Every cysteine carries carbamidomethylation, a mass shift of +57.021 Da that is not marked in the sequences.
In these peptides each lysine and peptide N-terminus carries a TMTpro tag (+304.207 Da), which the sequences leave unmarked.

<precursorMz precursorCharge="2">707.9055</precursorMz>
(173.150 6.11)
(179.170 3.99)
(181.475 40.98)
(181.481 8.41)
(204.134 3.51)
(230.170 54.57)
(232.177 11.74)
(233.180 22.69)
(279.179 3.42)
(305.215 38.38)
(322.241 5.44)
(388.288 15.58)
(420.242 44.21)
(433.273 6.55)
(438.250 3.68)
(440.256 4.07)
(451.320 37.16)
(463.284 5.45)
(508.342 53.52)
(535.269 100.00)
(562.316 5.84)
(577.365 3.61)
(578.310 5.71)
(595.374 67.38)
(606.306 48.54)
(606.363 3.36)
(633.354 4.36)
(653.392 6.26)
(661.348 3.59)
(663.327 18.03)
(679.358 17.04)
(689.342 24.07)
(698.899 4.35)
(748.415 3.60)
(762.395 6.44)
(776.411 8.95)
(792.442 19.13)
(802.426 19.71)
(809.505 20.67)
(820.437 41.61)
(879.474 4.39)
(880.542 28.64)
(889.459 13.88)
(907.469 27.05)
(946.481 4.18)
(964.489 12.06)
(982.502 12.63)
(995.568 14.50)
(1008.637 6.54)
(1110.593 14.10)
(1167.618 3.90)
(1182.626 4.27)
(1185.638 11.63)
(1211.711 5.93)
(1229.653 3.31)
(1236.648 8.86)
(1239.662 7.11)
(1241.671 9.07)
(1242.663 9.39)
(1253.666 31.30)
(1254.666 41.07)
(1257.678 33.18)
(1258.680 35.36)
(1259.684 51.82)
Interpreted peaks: 305.215 tag ion, 420.242 b1, 451.320 y1, 508.342 y2, 535.269 b2, 577.365 y3-H2O, 578.310 a3, 595.374 y3, 606.306 b3, 689.342 b4-H2O, 698.899 prec-H2O 2+, 792.442 a5, 802.426 b5-H2O, 809.505 y5, 820.437 b5, 879.474 a6, 880.542 y6, 889.459 b6-H2O, 907.469 b6, 946.481 b7-H2O, 964.489 b7, 995.568 y7
Peptide call: DDATLSGK
Conf.: 0.99
Modifications: only the fixed ones
Intensity explained: 53%
Cleavages seen: 6 of 7
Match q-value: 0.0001

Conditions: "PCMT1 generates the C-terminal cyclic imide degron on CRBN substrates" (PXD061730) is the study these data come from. The study covers Homo sapiens and Mus musculus. Experimental condition: run type: fraction series; material: hippocampus; tmt channels: wild type and Crbn knockout mice (4 each); fraction: 14. Protein cleavage by trypsin. Run on Orbitrap Eclipse, fragmented with HCD.